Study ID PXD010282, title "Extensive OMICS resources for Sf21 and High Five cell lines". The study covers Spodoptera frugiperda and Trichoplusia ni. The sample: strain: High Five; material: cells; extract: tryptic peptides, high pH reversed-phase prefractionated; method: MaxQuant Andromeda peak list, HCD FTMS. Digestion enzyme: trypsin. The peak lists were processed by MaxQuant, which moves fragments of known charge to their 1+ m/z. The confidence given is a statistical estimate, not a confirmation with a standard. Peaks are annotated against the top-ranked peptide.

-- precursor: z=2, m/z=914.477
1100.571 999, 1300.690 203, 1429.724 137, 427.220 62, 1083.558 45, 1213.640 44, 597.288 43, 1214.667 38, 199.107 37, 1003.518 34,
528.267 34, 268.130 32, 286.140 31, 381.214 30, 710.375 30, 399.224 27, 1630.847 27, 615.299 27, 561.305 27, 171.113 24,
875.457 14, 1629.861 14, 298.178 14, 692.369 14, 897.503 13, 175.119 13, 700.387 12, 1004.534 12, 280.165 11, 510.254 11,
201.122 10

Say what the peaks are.
175.12  y1
561.31  y5
875.46  y8
1003.52  y10
1100.57  y11
1300.69  y13
1429.72  y14
199.11  b2
286.14  b3
399.22  b4
528.27  b5
615.30  b6
268.13  b3-H2O
381.21  b4-H2O
510.25  b5-H2O
597.29  b6-H2O
710.38  b7-H2O
171.11  a2
201.12  int. SL
280.17  int. PSL-H2O
298.18  int. PSL
427.22  int. PSLE

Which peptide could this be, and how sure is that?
{"TPSLESLPGANSIGSLER": "99%"}

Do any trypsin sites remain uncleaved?
None were missed.

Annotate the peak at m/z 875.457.
The peak at m/z 875.457 is the ion y8, which here means the last 8 residues (NSIGSLER), charge 1+.

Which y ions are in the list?
y1, y5, y8, y10, y11, y13 and y14.

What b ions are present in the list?
b2, b3, b4, b5 and b6.